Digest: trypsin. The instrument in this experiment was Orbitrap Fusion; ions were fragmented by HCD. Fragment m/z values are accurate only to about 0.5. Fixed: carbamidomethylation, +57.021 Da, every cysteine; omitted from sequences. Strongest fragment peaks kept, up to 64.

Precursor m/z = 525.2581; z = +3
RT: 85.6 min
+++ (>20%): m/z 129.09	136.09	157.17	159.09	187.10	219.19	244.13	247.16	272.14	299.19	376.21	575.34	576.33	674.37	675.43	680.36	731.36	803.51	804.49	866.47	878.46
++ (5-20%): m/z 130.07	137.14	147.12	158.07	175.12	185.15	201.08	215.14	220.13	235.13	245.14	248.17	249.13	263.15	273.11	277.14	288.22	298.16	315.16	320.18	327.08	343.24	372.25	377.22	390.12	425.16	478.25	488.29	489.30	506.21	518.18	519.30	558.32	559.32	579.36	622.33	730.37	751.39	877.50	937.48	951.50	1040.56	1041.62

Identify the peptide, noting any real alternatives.
1) VGDVYYFGDWKPK (0.99)

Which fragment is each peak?
y1 at 147.12, y2 at 244.13, y3 at 372.25, y4 at 558.32, y6 at 730.37, y7 at 877.50, y8 at 1040.56, b2 at 157.17, b3 at 272.14, a4 at 343.24, a2 or y1-18 at 129.09, p-18^3 at 519.30, Y immonium at 136.09, W immonium at 159.09

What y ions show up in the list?
y1, y2, y3, y4, y6, y7 and y8.

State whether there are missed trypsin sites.
It has none.

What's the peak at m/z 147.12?
mz=147.12; ion=y1; description=the last residue (K), charge 1+

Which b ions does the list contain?
b2 and b3.